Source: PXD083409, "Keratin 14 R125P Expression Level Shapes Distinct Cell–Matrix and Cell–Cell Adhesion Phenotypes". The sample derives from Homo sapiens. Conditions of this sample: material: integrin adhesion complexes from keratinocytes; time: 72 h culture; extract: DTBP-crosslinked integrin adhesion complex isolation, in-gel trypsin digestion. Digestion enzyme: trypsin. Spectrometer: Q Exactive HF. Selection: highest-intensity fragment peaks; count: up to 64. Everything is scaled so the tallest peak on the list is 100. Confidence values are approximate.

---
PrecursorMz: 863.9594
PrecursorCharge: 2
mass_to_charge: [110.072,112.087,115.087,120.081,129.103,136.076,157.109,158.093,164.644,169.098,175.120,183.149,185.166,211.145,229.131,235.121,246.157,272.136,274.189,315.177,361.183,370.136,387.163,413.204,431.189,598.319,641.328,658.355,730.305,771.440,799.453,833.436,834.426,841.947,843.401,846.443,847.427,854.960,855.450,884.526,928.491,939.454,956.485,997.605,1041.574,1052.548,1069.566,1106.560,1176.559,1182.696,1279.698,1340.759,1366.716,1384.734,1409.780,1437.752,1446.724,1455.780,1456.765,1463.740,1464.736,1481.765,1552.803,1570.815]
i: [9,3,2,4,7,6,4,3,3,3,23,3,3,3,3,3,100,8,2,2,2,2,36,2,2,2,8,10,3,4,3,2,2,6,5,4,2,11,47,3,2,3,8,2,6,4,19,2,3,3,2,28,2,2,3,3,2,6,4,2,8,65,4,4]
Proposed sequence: RDDGTGQLLLPLSDAR
Estimated confidence: confident, 99%
Mods: none; Mass error: +1.9 ppm; Matched intensity: 84%; Backbone bonds with an ion: 12 of 15; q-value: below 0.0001; Protein match: Plectin (PLEC, Q15149); Precursor neutral mass: 1725.904 Da; Order taken from the database: G4-T5, G6-Q7, P11-L12
Ion assignments: 112.087 = imm(R-NH3) | 157.109 = y1-H2O | 158.093 = y1-NH3 | 175.120 = y1 | 183.149 = internal LP-CO | 211.145 = internal LP | 229.131 = y2-NH3 | 246.157 = y2 | 272.136 = b2 | 361.183 = y3 | 370.136 = b3-NH3 | 387.163 = b3 | 413.204 = internal PLSD | 431.189 = y4-NH3 | 641.328 = y6-NH3 | 658.355 = y6 | 771.440 = y7 | 843.401 = b8 | 854.960 = precursor-H2O²⁺ | 855.450 = precursor-NH3²⁺ | 884.526 = y8 | 928.491 = a9 | 939.454 = b9-NH3 | 956.485 = b9 | 997.605 = y9 | 1041.574 = a10 | 1052.548 = b10-NH3 | 1069.566 = b10 | 1182.696 = y11 | 1279.698 = b12 | 1340.759 = y13 | 1455.780 = y14 | 1463.740 = b14-H2O | 1464.736 = b14-NH3 | 1481.765 = b14 | 1552.803 = b15 | 1570.815 = y15